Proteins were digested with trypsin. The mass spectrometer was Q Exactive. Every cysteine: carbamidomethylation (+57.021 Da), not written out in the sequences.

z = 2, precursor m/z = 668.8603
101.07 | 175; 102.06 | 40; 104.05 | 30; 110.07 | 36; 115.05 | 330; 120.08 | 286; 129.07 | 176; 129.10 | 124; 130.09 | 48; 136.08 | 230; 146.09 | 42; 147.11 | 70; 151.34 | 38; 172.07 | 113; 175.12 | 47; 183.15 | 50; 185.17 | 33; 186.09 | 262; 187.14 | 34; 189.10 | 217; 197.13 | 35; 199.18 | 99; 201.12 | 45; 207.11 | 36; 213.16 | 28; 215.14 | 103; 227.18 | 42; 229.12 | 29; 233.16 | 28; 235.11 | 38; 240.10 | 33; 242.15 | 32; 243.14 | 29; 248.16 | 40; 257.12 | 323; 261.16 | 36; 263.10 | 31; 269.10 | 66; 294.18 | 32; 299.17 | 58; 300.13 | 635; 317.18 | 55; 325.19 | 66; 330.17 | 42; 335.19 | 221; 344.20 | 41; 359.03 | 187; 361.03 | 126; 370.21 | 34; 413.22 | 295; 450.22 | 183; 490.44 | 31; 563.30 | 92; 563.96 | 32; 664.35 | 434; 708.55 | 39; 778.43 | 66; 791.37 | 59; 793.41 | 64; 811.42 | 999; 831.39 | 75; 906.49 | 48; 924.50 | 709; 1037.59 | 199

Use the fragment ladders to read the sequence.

The precursor has m/z 668.8603 and charge 2+, which gives a neutral mass of 1335.706 Da.

From the C-terminus, the y series, with water plus one proton (19.018) as its origin:
y1 147.11: +128.09 = K
y2 248.16: +101.05 = T
y3 335.19: +87.03 = S
y4 450.22: +115.03 = D
y5 563.30: +113.08 = L/I
y6 664.35: +101.05 = T
y7 811.42: +147.07 = F
y8 924.50: +113.08 = L/I
y9 1037.59: +113.09 = L/I
From the last y ion up to MH+: 299.12 = a stretch that the mass alone does not identify

b series | from N-terminus | start H+ (1.007):
b? 115.05: +114.04 = maybe N, or G + G
b? 172.07: +57.02 = G
b? 300.13: +128.06 = Q
b? 413.22: +113.09 = L/I

These singly charged ions give only part of the sequence: {114.04}GQLLFTLDSTK. L stands for leucine or isoleucine, which have the same mass.

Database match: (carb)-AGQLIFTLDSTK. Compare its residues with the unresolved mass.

The gap of 114.04 is (carb)-A, calculated 114.043.
The whole peptide comes to 1335.703 Da, against 1335.706 measured.

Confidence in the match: 0.85
Fragment ions: y7 at 811.42, y8 at 924.50, b3 at 300.13, y6 at 664.35, b1 at 115.05, b4 at 413.22, imm(F) at 120.08, internal-GQ at 186.09, y3 at 335.19, y9 at 1037.59, y4 at 450.22, imm(Q) at 101.07, y1-18 at 129.10, b2 at 172.07, internal-TL at 215.14, internal-LI-28 at 199.18, y5 at 563.30, y1 at 147.11, y7-18 at 793.41, internal-GQL at 299.17, y8-18 at 906.49, y1-17 at 130.09, internal-LD-28 at 201.12, internal-TLD at 330.17, internal-LI at 227.18, y2 at 248.16, internal-IF at 261.16, internal-TL-18 at 197.13, internal-TL-28 at 187.14, internal-QL at 242.15, internal-LD at 229.12, internal-IF-28 at 233.16